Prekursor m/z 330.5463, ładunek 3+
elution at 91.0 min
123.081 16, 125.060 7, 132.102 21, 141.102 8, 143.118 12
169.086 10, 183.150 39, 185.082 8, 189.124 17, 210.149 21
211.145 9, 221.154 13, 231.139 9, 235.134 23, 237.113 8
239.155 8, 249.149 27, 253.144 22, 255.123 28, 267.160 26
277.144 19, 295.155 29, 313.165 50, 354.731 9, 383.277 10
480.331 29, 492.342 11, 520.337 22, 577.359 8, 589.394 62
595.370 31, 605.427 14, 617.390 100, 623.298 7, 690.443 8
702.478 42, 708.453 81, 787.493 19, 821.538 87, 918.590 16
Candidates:
* APLLRHLGL [0.99]
Chemical formula: C46H80N14O10 | Calculated monoisotopic mass: 988.6182 Da | Error: -1.1 ppm | Explained intensity: 44% | Bonds covered: 6 of 8 | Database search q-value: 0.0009 | Protein: Protein FAM167B (FAM167B, Q9BTA0) | Position in protein: 142-150 | Observed mass: 988.617 Da | Order not fixed by the main ion series: R5-L7
Peaks accounted for:
y1	132.102
y2	189.124
y5	595.370
y6	708.453
y6(2+)	354.731
y7	821.538
y8	918.590
a2	141.102
internal-LLR	383.277
internal-PLLR	480.331
internal-LLRH	520.337
internal-PLLRH	617.390

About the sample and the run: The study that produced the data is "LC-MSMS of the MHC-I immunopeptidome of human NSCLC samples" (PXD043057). Species: Homo sapiens. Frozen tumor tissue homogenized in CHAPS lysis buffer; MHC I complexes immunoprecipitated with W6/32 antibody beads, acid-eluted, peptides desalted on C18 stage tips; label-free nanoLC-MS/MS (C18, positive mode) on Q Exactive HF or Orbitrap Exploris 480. Sample preparation did not include digestion with a protease.